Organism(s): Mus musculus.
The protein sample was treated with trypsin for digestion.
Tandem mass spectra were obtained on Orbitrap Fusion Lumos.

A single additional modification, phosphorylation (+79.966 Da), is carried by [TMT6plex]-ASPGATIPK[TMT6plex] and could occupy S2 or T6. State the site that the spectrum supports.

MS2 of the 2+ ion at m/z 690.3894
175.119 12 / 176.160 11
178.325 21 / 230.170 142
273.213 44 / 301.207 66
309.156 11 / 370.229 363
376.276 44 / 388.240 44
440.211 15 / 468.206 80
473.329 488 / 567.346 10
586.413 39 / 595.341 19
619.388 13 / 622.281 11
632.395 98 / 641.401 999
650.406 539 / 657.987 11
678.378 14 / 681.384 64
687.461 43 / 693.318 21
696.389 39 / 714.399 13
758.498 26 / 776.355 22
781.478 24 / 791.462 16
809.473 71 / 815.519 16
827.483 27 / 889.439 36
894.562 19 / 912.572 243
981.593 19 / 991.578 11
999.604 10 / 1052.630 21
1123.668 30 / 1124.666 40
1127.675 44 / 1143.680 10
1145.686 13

The site is S2: [TMT6plex]-AS[Phospho]PGATIPK[TMT6plex]. Placement on S2 fits b2 at 468.206, y4 at 687.461 and y7 at 912.572; placement on T6 does not.

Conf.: confident, 99%
Peak assignments: 230.170 (whole tag) | 273.213 (a1) | 301.207 (b1) | 370.229 (b2-H3PO4) | 376.276 (y1) | 440.211 (a2) | 468.206 (b2) | 473.329 (y2) | 586.413 (y3) | 595.341 (b5-H3PO4) | 622.281 (b4) | 641.401 (prec-H3PO4++) | 681.384 (prec-H2O++) | 687.461 (y4) | 693.318 (b5) | 696.389 (b6-H3PO4) | 758.498 (y5) | 776.355 (b6-H2O) | 809.473 (b7-H3PO4) | 815.519 (y6) | 889.439 (b7-H2O) | 894.562 (y7-H2O) | 912.572 (y7) | 981.593 (y8-H3PO4)